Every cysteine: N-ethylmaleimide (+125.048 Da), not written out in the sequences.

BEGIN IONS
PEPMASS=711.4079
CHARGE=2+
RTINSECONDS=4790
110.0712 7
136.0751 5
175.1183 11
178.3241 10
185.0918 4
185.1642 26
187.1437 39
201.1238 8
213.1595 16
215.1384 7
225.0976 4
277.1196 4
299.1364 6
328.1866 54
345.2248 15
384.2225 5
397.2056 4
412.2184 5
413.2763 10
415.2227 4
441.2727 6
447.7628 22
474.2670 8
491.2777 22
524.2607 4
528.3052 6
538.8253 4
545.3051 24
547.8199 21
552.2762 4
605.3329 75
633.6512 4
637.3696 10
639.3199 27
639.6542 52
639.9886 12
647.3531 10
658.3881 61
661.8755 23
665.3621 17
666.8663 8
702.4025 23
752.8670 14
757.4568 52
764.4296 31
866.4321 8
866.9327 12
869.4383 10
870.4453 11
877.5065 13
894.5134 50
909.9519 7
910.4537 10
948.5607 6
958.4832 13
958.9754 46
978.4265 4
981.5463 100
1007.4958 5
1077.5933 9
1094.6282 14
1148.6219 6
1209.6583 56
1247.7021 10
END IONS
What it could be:
#1 VIDISHVLAEAVR (confident, 99%)
Precursor error: -1.8 ppm
Intensity explained: 70%
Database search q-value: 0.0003
Precursor neutral mass: 1420.801 Da
Explained peaks: {"Imm-H": 110.0712, "y1": 175.1183, "a2": 185.1642, "int. IS": 201.1238, "b2": 213.1595, "int. SH": 225.0976, "b3": 328.1866, "y3": 345.2248, "a4": 413.2763, "b4": 441.2727, "y8++": 447.7628, "y4": 474.2670, "y9++": 491.2777, "b5": 528.3052, "y5": 545.3051, "y10++": 547.8199, "y11++": 605.3329, "a6": 637.3696, "b6-H2O": 647.3531, "y6": 658.3881, "y12++": 661.8755, "b6": 665.3621, "prec-H2O++": 702.4025, "y7": 757.4568, "b7": 764.4296, "b8": 877.5065, "y8": 894.5134, "y9": 981.5463, "b10": 1077.5933, "y10": 1094.6282, "b11": 1148.6219, "y11": 1209.6583, "b12": 1247.7021}

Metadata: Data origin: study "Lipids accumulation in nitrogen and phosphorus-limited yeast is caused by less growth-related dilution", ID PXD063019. Organisms in this study: Yarrowia lipolytica and Rhodotorula toruloides. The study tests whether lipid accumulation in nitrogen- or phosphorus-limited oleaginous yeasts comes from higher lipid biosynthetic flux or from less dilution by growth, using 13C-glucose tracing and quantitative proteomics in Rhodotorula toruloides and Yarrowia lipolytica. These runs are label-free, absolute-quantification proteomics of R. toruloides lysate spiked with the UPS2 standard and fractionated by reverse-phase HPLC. The sample: strain: IFO0880; material: cells; method: label-free data-dependent acquisition, Orbitrap Fusion Lumos. Protein digestion was performed with trypsin. Fragmentation: HCD.